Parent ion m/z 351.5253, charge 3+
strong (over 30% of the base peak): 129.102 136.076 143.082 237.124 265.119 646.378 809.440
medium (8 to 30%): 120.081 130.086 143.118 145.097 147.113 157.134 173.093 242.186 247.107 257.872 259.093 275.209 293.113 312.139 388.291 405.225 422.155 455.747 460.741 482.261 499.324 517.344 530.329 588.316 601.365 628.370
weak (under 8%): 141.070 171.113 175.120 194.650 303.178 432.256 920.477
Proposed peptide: AATYEEIKK
Chance of being right: 99%
Runners-up: none
Mods: none
Chemical formula: C47H77N11O16
Monoisotopic mass: 1051.5550 Da
Error: -0.9 ppm
Matched intensity: 80%
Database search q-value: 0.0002
Neutral mass: 1051.554 Da
Stretches of unproven order: none
Peak assignments: y1-H2O at 129.102, y1-NH3 at 130.086, imm. Y at 136.076, b2 at 143.082, int(AT-CO) at 145.097, y1 at 147.113, int(AT) at 173.093, y3++ at 194.650, int(TY-CO) at 237.124, int(IK) at 242.186, int(TY-H2O) at 247.107, int(EE) at 259.093, int(TY) at 265.119, y2 at 275.209, int(YE) at 293.113, y3 at 388.291, y6++ at 405.225, int(YEE) at 422.155, y7++ at 455.747, y8-H2O++ at 482.261, y4-H2O at 499.324, y5-H2O at 628.370, y5 at 646.378, y6 at 809.440

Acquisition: Digest: trypsin. The spectra come from LTQ Orbitrap Elite, and fragmentation was by HCD.